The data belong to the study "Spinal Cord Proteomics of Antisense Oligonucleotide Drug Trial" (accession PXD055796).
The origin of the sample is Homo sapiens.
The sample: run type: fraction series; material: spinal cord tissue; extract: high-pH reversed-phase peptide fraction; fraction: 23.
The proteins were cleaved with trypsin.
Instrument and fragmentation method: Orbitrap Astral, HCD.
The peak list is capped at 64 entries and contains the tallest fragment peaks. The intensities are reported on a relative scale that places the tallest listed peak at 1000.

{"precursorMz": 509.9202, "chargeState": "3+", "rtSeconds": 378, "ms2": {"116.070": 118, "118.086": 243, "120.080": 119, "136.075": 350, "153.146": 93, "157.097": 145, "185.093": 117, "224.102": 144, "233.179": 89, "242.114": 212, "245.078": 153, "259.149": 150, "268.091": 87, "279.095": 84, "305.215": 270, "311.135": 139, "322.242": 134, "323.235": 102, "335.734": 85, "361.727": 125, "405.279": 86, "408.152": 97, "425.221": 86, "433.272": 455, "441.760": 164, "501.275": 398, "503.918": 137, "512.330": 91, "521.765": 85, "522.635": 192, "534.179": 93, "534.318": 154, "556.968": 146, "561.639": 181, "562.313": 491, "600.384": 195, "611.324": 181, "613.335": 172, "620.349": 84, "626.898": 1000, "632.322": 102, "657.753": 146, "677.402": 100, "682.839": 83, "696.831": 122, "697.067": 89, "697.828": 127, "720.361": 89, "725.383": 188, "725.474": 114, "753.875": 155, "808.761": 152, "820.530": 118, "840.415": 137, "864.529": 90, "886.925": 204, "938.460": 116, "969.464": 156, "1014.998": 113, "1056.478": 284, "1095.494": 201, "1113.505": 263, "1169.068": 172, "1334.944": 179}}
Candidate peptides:
#1 (+304.21)-QEYDESGPSIV (confidence 99%)
PTMs: a TMTpro tag on the N-terminus
Chemical formula: C60[13C]7H103N13[15N]2O25
Matched intensity: 34%
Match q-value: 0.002
Cleavage: one end was not made by the enzyme
Peak labels:
y1+ 118.086
y10+ 1095.494
b1+ 433.272
b2+ 562.313
b3+ 725.383
b4+ 840.415
b5+ 969.464
b6+ 1056.478
b7+ 1113.505
a1+ 405.279
a2+ 534.318
prec-H2O+++ 503.918
int(SGP-H2O) 224.102
int(SGP) 242.114
Y immonium 136.075
whole tag 305.215